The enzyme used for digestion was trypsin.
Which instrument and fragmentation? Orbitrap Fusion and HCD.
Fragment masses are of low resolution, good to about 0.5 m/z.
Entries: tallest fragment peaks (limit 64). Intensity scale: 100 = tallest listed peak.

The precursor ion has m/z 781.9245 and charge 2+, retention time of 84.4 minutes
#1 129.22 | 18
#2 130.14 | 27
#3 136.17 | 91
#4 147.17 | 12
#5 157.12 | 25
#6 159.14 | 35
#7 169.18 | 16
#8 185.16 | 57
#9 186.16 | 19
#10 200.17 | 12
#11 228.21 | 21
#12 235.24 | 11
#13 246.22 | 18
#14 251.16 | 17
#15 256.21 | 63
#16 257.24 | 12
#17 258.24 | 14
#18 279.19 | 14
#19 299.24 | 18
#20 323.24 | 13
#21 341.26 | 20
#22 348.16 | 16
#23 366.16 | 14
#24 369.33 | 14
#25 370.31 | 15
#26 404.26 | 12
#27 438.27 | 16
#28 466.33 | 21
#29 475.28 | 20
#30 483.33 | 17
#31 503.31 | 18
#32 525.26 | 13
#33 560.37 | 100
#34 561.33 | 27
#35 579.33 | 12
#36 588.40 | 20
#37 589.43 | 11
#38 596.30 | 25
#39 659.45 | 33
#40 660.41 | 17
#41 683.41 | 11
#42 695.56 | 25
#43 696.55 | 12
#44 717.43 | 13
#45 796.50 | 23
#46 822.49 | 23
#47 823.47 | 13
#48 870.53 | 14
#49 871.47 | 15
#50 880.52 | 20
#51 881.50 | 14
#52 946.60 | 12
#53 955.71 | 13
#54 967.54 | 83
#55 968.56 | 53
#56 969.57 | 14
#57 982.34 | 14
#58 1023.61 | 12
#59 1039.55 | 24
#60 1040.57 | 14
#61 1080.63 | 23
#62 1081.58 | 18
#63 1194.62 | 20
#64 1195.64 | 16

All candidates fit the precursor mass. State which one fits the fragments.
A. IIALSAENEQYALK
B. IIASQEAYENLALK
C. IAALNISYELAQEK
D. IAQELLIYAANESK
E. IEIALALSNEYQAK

Result: C, IAALNISYELAQEK. Match counts for b and y ions: 1 for A, 2 for B, 15 for C, 3 for D and 3 for E.

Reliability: high, 99%
Fragment matches: y1 (147.17) | y3 (404.26) | y4 (475.28) | y5 (588.40) | y6 (717.43) | y7 (880.52) | y8 (967.54) | y9 (1080.63) | y10 (1194.62) | b2 (185.16) | b3 (256.21) | b4 (369.33) | b5 (483.33) | b6 (596.30) | b7 (683.41) | y1-H2O (129.22) | y1-NH3 (130.14) | b5-NH3 (466.33) | b6-NH3 (579.33) | a2 (157.12) | a3 (228.21) | a4 (341.26) | Y immonium (136.17) | y7+i (881.50) | y8+i (968.56) | y9+i (1081.58) | y10+i (1195.64)